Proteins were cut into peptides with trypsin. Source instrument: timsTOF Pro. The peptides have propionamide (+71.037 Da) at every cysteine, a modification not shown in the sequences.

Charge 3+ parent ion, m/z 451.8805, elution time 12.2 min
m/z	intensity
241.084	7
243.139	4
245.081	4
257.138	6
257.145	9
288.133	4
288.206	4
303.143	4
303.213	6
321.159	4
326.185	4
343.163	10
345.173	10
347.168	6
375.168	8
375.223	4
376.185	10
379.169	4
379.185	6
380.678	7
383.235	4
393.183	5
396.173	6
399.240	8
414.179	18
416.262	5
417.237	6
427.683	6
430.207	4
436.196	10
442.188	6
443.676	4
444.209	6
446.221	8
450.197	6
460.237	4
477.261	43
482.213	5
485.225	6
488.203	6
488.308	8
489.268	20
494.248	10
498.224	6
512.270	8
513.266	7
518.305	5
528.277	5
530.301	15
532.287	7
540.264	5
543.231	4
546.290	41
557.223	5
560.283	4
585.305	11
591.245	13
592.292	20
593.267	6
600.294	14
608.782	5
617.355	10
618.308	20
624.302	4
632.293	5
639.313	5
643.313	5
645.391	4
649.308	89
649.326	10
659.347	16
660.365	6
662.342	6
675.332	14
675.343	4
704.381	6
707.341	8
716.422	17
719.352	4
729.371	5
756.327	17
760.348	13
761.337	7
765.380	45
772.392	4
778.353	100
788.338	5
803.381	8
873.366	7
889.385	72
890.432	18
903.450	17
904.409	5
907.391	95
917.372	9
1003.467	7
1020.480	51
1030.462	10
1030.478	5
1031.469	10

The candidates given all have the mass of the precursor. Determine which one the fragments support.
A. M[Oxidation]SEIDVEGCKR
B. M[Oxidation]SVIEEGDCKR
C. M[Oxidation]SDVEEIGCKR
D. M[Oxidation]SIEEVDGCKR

B = M[Oxidation]SVIEEGDCKR. b and y ions that find a matching peak: 3 for A, 8 for B, 3 for C and 4 for D.

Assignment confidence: 0.99
Assigned peaks: 303.21 -> y2; 477.26 -> y3; 592.29 -> y4; 649.31 -> y5; 778.35 -> y6; 907.39 -> y7; 1020.48 -> y8; 560.28 -> y9 2+; 460.24 -> y3-NH3; 288.13 -> y4-NH3 2+; 632.29 -> y5-NH3; 760.35 -> y6-H2O; 761.34 -> y6-NH3; 380.68 -> y6-H2O 2+; 889.39 -> y7-H2O; 1003.47 -> y8-NH3; 512.27 -> b5-CH4SO